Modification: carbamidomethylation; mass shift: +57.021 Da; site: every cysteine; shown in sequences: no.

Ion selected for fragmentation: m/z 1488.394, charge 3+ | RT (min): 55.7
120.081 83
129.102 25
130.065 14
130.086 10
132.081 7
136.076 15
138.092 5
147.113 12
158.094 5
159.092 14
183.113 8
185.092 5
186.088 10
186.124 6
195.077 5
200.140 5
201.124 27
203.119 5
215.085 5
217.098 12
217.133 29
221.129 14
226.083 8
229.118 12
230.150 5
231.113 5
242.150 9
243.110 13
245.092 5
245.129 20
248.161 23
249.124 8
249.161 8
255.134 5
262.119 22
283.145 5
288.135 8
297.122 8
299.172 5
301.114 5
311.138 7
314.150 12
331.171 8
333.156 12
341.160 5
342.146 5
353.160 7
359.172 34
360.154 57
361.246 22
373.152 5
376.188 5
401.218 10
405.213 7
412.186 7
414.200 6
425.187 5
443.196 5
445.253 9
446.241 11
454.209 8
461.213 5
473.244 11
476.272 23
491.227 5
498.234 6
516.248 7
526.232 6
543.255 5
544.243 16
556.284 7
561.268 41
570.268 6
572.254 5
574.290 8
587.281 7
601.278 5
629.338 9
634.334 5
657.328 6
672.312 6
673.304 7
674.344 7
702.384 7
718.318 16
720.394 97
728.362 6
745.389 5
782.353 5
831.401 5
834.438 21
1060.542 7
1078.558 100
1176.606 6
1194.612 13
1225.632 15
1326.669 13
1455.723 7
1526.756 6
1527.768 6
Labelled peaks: 1078.558 [y9+], 720.394 [y6+], 120.081 [imm F], 360.154 [int PFD], 561.268 [b5+], 359.172 [int PFN], 217.133 [int FP-CO], 201.124 [a2+], 129.102 [y1-H2O+], 476.272 [y4+], 248.161 [y2+], 262.119 [int FN], 361.246 [y3+], 834.438 [y7+], 245.129 [int FP], 718.318 [int PFNPFD], 544.243 [b5-NH3+], 136.076 [imm Y], 1225.632 [y10+], 221.129 [int TF-CO], 159.092 [imm W], 243.110 [int NQ], 1194.612 [b11+], 1326.669 [y11+], 333.156 [int FNA], 147.113 [y1+], 229.118 [b2+], 473.244 [int PFDL], 446.241 [int LFNA], 186.088 [int NA], 130.086 [y1-NH3+], 242.150 [int IQ], 574.290 [int PFDLT], 288.135 [int WT], 249.124 [int TF], 1060.542 [y9-H2O+], 1455.723 [y12+], 311.138 [int FY], 702.384 [y6-H2O+], 405.213 [int YIQ], 412.186 [int TFY], 657.328 [b6-NH3+], 1527.768 [y13+ isotope], 1526.756 [y13+], 186.124 [int GK], 1176.606 [b11-H2O+], 728.362 [y12++], 185.092 [int PS], 231.113 [int TF-H2O], 230.150 [y2-H2O+], 491.227 [int TFNQ], 158.094 [int NA-CO], 376.188 [b3+], 299.172 [int NAI], 745.389 [b7+], 461.213 [int FNQA], 283.145 [int FY-CO], 543.255 [b5-H2O+], 782.353 [int PSWTFY]
Possible peptides: {"DLFNAIATGKYPSWTFYIQVMTFNQAETFPFNPFDLTK": "90%"}
Formula: C213H300N46O58S
Theoretical neutral mass: 4462.1660 Da
Protein match: Catalase (CAT, P04040)
Location: 264-301
Precursor neutral mass: 4462.160 Da
Residues the ladder does not order: D1-L2, N4-A5, I6-A7, T8-Y11, P12-Q25, P30-F31, P33-F34

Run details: The sample was sourced from Homo sapiens. Enzyme: trypsin. Which fragmentation method? HCD.